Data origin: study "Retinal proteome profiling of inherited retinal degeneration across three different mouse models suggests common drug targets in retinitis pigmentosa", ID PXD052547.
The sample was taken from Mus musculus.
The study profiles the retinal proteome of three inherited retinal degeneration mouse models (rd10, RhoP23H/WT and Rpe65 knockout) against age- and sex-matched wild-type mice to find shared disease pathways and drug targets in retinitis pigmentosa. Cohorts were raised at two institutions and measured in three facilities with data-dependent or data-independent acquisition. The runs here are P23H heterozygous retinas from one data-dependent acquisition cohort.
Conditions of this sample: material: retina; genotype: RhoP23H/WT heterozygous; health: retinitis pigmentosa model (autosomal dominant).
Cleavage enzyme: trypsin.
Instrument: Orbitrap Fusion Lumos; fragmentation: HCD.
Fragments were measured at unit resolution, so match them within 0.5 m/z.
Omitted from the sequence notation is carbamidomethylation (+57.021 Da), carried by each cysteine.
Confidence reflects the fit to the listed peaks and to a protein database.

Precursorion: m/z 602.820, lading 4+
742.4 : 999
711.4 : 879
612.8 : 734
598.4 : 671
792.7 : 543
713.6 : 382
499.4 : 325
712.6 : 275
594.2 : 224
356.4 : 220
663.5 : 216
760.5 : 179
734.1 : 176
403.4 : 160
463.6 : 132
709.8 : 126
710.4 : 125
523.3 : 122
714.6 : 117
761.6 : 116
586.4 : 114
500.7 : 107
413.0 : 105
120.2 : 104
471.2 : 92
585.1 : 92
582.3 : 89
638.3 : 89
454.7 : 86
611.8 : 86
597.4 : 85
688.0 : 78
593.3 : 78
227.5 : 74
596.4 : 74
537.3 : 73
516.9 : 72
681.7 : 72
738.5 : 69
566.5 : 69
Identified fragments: 537.3: y4 | 638.3: y5 | 713.6: y12^2+ | 792.7: y14^2+ | 566.5: y15^3+ | 760.5: y21^3+ | 499.4: b5 | 356.4: b7^2+ | 413.0: b8^2+ | 463.6: b9^2+ | 585.1: b11^2+ | 711.4: b7 or b13^2+ | 598.4: precursor-H2O^4+ | 120.2: imm. F
Top candidate: KGDVVIVLTGWRPGSGFTNTM[+15.9949]R as its M+1 isotope
Posterior probability: 40%
Also possible: KGDVVIVLTGWR[+0.9840]PGSGFTNTM[+15.9949]R (35%); KGDVVIVLTGWRPGSGFTN[+0.9840]TM[+15.9949]R (5%); another sequence or form (20%)